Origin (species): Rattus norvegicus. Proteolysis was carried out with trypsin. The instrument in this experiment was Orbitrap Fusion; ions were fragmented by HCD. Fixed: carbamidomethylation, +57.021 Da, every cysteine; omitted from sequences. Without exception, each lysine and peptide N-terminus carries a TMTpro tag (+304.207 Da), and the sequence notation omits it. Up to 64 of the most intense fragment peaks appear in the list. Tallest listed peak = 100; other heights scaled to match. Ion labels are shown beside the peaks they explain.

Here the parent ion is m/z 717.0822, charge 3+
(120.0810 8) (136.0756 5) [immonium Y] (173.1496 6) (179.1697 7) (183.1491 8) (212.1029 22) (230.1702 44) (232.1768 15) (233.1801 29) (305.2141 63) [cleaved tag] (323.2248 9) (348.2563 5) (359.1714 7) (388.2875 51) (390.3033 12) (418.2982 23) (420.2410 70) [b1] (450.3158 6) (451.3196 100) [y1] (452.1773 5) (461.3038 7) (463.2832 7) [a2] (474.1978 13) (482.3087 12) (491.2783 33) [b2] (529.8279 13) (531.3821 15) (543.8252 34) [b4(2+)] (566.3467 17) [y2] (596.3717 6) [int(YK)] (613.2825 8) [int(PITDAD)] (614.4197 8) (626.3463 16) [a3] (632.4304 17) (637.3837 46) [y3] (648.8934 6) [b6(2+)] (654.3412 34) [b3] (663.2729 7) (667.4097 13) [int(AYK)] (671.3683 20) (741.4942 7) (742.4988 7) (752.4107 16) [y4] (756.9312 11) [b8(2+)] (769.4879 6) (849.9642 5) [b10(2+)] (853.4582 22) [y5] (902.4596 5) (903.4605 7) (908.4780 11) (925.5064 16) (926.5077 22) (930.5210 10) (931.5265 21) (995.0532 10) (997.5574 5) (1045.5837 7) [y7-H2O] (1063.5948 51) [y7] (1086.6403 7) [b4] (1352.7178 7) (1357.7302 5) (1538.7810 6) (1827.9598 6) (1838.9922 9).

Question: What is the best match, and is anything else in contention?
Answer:
  DAYKPITDADK | confident

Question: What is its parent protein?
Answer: Dystonin (Dst, A0A8I5ZQD4), residues 7360 to 7370 (shared; other genes: 1).

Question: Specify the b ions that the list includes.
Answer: b1, b2, b3, b4, b6, b8 and b10.

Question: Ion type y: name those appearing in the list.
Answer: y1, y2, y3, y4, y5 and y7.

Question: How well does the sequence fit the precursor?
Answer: By calculation the m/z is 717.0822, which means an error of 0.0 ppm.